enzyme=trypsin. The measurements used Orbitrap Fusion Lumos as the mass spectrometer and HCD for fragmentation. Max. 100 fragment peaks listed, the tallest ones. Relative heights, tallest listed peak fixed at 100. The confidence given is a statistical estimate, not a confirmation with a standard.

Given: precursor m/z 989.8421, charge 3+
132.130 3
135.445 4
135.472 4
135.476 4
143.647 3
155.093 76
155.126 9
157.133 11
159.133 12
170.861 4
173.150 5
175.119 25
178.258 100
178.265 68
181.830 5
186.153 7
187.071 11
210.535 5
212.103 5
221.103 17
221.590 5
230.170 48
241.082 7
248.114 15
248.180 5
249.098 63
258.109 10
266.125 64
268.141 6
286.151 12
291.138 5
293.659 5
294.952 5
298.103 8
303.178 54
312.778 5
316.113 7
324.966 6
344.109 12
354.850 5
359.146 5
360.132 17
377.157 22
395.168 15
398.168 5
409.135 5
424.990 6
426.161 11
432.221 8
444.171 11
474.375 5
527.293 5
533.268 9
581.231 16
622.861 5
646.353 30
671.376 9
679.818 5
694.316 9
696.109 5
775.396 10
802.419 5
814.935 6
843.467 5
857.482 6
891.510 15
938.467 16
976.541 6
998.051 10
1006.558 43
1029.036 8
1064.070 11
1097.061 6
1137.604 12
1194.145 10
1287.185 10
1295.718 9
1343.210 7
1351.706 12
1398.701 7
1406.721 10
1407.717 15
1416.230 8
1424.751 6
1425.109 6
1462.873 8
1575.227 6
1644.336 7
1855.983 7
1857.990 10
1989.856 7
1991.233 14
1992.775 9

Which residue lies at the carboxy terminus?
Arginine, symbol R.

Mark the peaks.
y1 175.119
EG internal 187.071
whole tag 230.170
b2-H2O 248.114
b2-NH3 249.098
QE internal 258.109
b2 266.125
y2-NH3 286.151
EGE-H2O internal 298.103
y2 303.178
EGE internal 316.113
b3-H2O 377.157
b3 395.168
y3 432.221
QEGE internal 444.171
y4 533.268
b5 581.231
y5 646.353
b6 694.316
y6 775.396
y10^2+ 891.510
y12-NH3^2+ 998.051
y12^2+ 1006.558
y13^2+ 1064.070
b14^2+ 1097.061
y14^2+ 1137.604
y15^2+ 1194.145
y17^2+ 1287.185
y8 1295.718
y18^2+ 1351.706
y9 1424.751

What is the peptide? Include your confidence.
1. HQEGEIFDTEK[+229.1629]EK[+229.1629]YEITEQR (very high)

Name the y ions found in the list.
y1, y2, y3, y4, y5, y6, y8, y9, y10, y12, y13, y14, y15, y17 and y18.

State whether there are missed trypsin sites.
The number of missed sites is 2: after K11 and K13.

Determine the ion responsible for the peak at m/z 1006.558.
m/z 1006.558 is labelled y12^2+, which refers to the last 12 residues (TEKEKYEITEQR), charge 2+.